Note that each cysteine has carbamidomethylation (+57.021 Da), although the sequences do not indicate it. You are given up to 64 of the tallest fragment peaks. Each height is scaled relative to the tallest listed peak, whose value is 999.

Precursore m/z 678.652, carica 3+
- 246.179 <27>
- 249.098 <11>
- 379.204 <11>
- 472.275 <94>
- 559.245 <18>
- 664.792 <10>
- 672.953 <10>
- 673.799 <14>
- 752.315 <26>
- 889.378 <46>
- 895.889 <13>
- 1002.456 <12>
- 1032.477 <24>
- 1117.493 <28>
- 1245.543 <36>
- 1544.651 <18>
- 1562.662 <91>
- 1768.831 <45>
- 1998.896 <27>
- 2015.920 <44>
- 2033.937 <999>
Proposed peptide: HQIEEDHLDGATTDPEVK
Certainty: confident, 99%
PTMs: none; Explained intensity: 94%; Backbone bonds with an ion: 10 of 17; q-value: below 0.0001; Protein's organism: Saccharomyces cerevisiae; Precursor neutral mass: 2032.934 Da
Peak assignments:
2033.937 prec
472.275 y4
1562.662 b14
889.378 b7
1768.831 y16
1245.543 b11
1117.493 b9
246.179 y2
752.315 b6
1032.477 y10
559.245 b9²⁺
1544.651 b14-H2O
673.799 b12²⁺
1002.456 b8
379.204 b3
249.098 b2-NH3
664.792 b12-H2O²⁺

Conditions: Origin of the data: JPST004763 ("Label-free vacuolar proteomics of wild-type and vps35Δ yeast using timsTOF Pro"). The sample was taken from Saccharomyces cerevisiae. enzyme=trypsin. Analysis was carried out on timsTOF Pro.